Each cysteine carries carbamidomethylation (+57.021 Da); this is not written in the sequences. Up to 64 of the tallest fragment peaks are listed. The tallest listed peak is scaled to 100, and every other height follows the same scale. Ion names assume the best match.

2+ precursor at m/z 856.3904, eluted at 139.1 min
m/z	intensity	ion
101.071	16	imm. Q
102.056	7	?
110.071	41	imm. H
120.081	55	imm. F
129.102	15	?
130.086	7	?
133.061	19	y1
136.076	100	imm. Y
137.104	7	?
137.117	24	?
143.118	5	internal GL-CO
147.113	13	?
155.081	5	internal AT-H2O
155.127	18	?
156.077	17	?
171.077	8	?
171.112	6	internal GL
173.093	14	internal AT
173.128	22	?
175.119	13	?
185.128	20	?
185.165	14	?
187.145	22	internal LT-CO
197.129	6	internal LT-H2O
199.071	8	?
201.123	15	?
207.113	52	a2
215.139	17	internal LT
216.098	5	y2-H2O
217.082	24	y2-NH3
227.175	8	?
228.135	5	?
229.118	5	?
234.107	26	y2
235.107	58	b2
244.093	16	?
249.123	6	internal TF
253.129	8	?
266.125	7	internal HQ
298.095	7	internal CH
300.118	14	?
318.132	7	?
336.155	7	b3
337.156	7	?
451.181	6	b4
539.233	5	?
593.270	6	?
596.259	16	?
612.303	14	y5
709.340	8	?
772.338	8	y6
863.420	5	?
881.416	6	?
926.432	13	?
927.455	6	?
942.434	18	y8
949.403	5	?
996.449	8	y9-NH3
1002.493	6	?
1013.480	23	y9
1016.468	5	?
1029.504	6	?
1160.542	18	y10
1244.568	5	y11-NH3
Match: YATDTFAGLCHQLTN
Assignment confidence: almost certain, 99%
Modifications: only the fixed ones; Elemental formula: C74H110N20O25S; Error: -0.5 ppm; Matched intensity: 62%; Cleavages seen: 10 of 14; Order not shown by the fragments: Y1-A2, G8-L9, H11-L13

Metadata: The sample derives from Homo sapiens. How were the ions fragmented? By HCD.